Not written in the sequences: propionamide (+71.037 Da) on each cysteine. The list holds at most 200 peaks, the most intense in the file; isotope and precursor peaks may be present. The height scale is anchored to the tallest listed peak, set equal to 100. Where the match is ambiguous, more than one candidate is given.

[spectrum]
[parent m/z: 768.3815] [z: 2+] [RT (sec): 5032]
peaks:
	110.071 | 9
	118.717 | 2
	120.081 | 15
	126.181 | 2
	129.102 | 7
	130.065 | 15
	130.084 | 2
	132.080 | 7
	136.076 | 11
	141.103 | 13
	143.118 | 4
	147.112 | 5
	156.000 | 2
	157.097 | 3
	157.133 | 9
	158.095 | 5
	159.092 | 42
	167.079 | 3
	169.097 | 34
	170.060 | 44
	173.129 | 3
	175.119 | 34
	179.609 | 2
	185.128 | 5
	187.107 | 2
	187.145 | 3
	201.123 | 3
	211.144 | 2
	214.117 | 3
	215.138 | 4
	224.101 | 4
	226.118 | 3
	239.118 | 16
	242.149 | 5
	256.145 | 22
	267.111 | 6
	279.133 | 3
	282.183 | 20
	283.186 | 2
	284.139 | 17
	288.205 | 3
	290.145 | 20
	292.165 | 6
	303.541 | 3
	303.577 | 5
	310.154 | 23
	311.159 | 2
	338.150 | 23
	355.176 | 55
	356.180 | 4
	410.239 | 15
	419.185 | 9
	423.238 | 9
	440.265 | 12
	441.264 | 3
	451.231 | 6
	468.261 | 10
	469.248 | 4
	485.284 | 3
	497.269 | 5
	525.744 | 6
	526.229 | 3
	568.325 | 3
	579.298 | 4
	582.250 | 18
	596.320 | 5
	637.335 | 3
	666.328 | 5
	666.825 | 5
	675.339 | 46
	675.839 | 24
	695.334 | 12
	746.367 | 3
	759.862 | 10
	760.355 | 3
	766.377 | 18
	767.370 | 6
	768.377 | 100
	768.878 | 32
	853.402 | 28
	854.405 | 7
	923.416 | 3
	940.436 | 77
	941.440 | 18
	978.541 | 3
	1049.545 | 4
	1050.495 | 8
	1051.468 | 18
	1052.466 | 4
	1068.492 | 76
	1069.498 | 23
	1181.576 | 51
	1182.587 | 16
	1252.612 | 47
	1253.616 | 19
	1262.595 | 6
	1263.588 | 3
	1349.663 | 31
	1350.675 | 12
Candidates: {"WPAIQSSALYEDR": "99%"}
Mods: none; Molecular formula: C69H102N18O22; Theoretical neutral mass: 1534.7416 Da; Precursor mass error: +4.5 ppm; Bonds covered: 12 of 12; Neutral mass: 1534.748 Da; Cleavage: one end was not made by the enzyme
Ions assigned:
136.08,imm Y
141.10,internal-PA-28
157.13,internal-AI-28
159.09,imm W
169.10,internal-PA
175.12,y1
185.13,internal-AI
242.15,internal-IQ
256.15,a2
282.18,internal-PAI
283.19,internal-PAI iso1
284.14,b2
290.15,y2
355.18,b3
356.18,b3 iso1
410.24,internal-PAIQ
419.19,y3
440.27,a4
441.26,a4 iso1
468.26,b4
497.27,internal-PAIQS
525.74,y9-18^2
568.33,a5
582.25,y4
596.32,b5
666.33,b6-17
666.83,y12-17^2
675.34,y12^2
675.84,y12^2 iso1
695.33,y5
759.86,parent-17^2
766.38,y6
768.38,parent^2
768.88,parent^2 iso1
853.40,y7
854.41,y7 iso1
923.42,y8-17
940.44,y8
941.44,y8 iso1
1051.47,y9-17
1052.47,y9-17 iso1
1068.49,y9
1069.50,y9 iso1
1181.58,y10
1182.59,y10 iso1
1252.61,y11
1253.62,y11 iso1
1349.66,y12
1350.68,y12 iso1

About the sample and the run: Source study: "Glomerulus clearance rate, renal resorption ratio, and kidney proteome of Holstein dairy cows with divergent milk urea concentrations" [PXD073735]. In terms of species, the sample is from Bos taurus. Sample details: strain: German Holstein; material: kidney cortex and medulla; medium: total mixed ration, 15% crude protein. Protein cleavage by trypsin. Spectra from Q Exactive HF.